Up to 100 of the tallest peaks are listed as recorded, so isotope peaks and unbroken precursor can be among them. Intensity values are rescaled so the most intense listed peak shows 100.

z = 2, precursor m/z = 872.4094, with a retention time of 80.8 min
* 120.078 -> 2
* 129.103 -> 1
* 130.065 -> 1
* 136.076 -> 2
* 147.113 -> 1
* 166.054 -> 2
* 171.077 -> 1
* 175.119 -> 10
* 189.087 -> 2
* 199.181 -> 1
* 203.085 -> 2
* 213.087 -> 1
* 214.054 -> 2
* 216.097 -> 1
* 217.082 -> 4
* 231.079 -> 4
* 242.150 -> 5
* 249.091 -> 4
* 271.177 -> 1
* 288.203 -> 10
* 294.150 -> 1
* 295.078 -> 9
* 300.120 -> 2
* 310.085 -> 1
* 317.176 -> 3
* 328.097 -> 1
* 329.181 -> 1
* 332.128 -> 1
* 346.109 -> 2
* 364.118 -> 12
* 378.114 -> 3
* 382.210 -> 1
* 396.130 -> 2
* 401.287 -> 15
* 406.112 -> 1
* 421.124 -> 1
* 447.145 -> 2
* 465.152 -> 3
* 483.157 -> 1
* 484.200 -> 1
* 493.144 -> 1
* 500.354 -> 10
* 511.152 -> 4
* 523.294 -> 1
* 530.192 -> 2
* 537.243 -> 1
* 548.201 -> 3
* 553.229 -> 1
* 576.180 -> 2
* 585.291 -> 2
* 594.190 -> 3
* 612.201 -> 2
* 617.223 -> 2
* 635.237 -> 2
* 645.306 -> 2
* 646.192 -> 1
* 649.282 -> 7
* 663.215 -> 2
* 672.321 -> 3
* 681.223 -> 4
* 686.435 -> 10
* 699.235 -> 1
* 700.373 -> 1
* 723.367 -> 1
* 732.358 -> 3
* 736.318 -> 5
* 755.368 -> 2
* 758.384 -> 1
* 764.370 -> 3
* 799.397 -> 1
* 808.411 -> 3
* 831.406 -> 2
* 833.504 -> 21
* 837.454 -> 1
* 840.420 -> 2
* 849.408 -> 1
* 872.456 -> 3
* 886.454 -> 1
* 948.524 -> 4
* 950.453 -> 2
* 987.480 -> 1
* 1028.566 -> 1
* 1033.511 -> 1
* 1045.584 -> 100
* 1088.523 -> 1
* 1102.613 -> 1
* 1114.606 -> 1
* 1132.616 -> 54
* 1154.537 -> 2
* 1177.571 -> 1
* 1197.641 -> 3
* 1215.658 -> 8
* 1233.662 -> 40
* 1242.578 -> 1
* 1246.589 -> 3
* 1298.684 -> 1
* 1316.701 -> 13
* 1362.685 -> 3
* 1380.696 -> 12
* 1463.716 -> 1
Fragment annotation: 175.12 [y1]; 189.09 [a2]; 213.09 [internal PD]; 217.08 [b2]; 231.08 [internal M[Oxidation]T-18]; 249.09 [internal M[Oxidation]T]; 271.18 [y2-17]; 288.20 [y2]; 295.08 [internal M[Oxidation]M[Oxidation]]; 300.12 [b3-64]; 346.11 [b3-18]; 364.12 [b3]; 401.29 [y3]; 483.16 [a4]; 493.14 [b4-18]; 500.35 [y4]; 511.15 [b4]; 523.29 [y8^2+]; 548.20 [b5-64]; 594.19 [b5-18]; 612.20 [b5]; 635.24 [b6-64]; 645.31 [internal PDFWV]; 681.22 [b6-18]; 686.44 [y5]; 699.24 [b6]; 755.37 [y12-18^2+]; 758.38 [internal PDFWVI]; 764.37 [y12^2+]; 833.50 [y6]; 948.52 [y7]; 1028.57 [y8-17]; 1045.58 [y8]; 1114.61 [y9-18]; 1132.62 [y9]; 1215.66 [y10-18]; 1233.66 [y10]; 1316.70 [y11-64]; 1362.69 [y11-18]; 1380.70 [y11]
Call: SEM[Oxidation]M[Oxidation]TSPDFWVILR, probability 99%
PTMs: oxidation on M3 and oxidation on M4
Formula: C77H118N18O24S2
Error: +2.0 ppm
Explained intensity: 78%
Bonds covered: 12 of 13
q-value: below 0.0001
Protein match: SEC7 domain-containing protein (SMACR_03809, A0A8S9A345)
Measured neutral mass: 1742.804 Da
Stretches of unproven order: S1-E2
Likely interfering peptide: GAIISAAGDSTWAATSGFTLSPEEM[Oxidation]K/3 at m/z 872.08, with 147.11 [y1]; 242.15 [b3]; 294.15 [y2]; 649.28 [y5]; 736.32 [y6]; 849.41 [y7]; 950.45 [y8]; 1154.54 [y10]

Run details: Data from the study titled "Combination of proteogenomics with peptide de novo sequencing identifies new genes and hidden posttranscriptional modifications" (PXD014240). The sample analysed here came from Sordaria macrospora. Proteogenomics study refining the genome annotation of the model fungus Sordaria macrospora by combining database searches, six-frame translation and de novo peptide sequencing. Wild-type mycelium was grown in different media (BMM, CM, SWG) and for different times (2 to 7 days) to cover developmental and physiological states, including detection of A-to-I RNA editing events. The sample: strain: R19027 (wild type); genotype: wild type; genome: PRJNA391581; material: mycelium; time: 7 days; medium: BMM liquid medium; method: trypsin digestion, pH 8. Proteins were digested with trypsin.